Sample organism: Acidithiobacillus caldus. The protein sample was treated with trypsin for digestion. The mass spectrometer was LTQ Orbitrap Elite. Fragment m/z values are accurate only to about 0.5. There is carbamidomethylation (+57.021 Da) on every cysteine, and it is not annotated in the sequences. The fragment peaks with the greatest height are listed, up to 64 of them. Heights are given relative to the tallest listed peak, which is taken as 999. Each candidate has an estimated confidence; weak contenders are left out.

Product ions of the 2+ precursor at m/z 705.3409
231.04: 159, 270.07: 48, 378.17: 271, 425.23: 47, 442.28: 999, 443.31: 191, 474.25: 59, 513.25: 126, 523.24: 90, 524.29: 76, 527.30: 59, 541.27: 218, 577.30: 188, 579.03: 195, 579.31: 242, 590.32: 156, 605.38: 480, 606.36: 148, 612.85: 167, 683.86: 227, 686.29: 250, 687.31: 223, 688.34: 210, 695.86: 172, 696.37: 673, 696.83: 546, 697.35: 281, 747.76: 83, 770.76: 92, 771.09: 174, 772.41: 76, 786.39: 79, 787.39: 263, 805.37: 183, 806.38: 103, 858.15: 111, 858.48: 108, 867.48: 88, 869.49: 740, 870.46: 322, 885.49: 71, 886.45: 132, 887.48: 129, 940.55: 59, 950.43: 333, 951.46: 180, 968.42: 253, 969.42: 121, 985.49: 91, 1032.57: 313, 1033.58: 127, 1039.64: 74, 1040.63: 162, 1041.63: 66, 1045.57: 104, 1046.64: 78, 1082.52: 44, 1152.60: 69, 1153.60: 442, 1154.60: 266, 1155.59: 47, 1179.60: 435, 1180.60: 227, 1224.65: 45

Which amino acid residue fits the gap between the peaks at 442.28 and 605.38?
gap=163.10; residue=tyrosine (Y); residue mass=163.06

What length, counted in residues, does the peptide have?
The peptide has 11 residues.

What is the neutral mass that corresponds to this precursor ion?
1408.667 Da, found by subtracting 1.00728 from the m/z and multiplying the difference by 2.

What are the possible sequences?
  TEFYYTYPIGR, high, 99%

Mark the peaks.
b2 231.04
b3 378.17
y4-NH3 425.23
y4 442.28
y4 iso1 443.31
a4 513.25
b4-H2O 523.24
b4 541.27
y9++ 590.32
y5 605.38
y5 iso1 606.36
b5-H2O 686.29
precursor-H2O++ 696.37
b6-H2O 787.39
b6 805.37
b6 iso1 806.38
y7 869.49
y7 iso1 870.46
a7 940.55
b7-H2O 950.43
b7-H2O iso1 951.46
b7 968.42
b7 iso1 969.42
y8 1032.57
y8 iso1 1033.58
y9 1179.60
y9 iso1 1180.60

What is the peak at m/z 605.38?
m/z 605.38 corresponds to y5, i.e. the last 5 residues (YPIGR), charge 1+.

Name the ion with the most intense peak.
The peak at m/z 442.28 is the ion y4, which here means the last 4 residues (PIGR), charge 1+.

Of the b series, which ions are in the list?
b2, b3, b4, b6 and b7.

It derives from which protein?
Pyridine nucleotide-disulfide oxidoreductase (BAE27_14020, A0A1E7YZ70), residues 182 to 192.